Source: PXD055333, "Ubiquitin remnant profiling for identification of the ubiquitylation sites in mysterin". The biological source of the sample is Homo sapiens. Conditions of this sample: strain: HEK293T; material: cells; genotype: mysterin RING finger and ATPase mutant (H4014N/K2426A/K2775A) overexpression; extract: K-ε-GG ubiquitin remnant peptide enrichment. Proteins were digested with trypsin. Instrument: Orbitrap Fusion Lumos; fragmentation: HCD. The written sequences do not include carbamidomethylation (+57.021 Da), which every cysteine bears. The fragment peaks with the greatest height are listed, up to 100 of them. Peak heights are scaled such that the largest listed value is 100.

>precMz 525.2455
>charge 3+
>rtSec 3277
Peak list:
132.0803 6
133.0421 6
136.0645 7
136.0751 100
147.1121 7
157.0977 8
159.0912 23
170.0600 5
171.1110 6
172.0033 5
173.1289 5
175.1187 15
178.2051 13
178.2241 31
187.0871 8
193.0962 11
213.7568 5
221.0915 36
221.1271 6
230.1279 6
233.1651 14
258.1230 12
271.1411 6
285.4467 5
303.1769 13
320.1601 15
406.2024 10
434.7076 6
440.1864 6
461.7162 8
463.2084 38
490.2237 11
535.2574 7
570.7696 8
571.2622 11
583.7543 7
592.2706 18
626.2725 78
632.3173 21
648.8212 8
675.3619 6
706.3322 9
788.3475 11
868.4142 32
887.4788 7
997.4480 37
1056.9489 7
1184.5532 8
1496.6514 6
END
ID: YGVAWEK(gg)YCQR (0.99)
Modifications: a diglycine remnant of ubiquitin on K7
Molecular formula: C70H100N20O20S
Precursor error: +0.2 ppm
Explained intensity: 65%
Cleavages seen: 9 of 10
Species: Homo sapiens
Residues the ladder does not order: Y1-G2
Ions assigned: {"133.04": "C(cam) immonium", "136.08": "Y immonium", "157.10": "int GV", "159.09": "W immonium", "171.11": "int VA", "175.12": "y1", "193.10": "a2", "221.09": "b2", "230.13": "int AW-CO", "258.12": "int AW", "303.18": "y2", "320.16": "b3", "434.71": "y5++", "463.21": "y3", "490.22": "y6-H2O++", "583.75": "y7-NH3++", "592.27": "y7++", "626.27": "y4", "868.41": "y5", "997.45": "y6"}